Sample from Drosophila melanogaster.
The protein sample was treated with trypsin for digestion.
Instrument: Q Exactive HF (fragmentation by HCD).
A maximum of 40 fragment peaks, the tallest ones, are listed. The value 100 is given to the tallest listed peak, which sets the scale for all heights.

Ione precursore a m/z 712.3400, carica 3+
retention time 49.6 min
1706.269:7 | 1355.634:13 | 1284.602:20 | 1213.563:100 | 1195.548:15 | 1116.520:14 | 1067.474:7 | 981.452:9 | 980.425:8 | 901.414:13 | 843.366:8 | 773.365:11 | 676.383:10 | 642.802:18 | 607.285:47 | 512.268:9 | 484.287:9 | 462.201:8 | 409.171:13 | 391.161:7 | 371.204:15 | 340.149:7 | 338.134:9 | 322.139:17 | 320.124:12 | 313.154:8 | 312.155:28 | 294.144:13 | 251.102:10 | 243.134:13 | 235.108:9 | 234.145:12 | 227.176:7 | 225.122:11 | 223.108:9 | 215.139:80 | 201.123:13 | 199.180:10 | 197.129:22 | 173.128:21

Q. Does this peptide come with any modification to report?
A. Yes (carbamidomethylation on C14).

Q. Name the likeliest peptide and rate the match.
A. EISLSSYAAPSQQC(+57.02)EIHSK, 99%

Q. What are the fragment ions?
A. 173.128: int IS-CO, 201.123: int IS, 215.139: a2, 223.108: int SY-CO, 225.122: b2-H2O, 234.145: y2, 235.108: int YA, 243.134: b2, 251.102: int SY, 312.155: b3-H2O, 320.124: int SSY-H2O, 322.139: int SYA, 338.134: int SSY, 371.204: y3, 409.171: int SSYA, 484.287: y4, 512.268: b5-H2O, 607.285: y10(2+), 642.802: y11(2+), 773.365: y6, 901.414: y7, 1116.520: y9, 1195.548: y10-H2O, 1213.563: y10, 1284.602: y11, 1355.634: y12

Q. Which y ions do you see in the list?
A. y2, y3, y4, y6, y7, y9, y10, y11 and y12.

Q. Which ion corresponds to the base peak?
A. m/z 1213.563 is labelled y10, which refers to the last 10 residues (PSQQCEIHSK), charge 1+.

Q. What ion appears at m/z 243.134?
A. At m/z 243.134 the ion is b2, which denotes the first 2 residues (EI), charge 1+.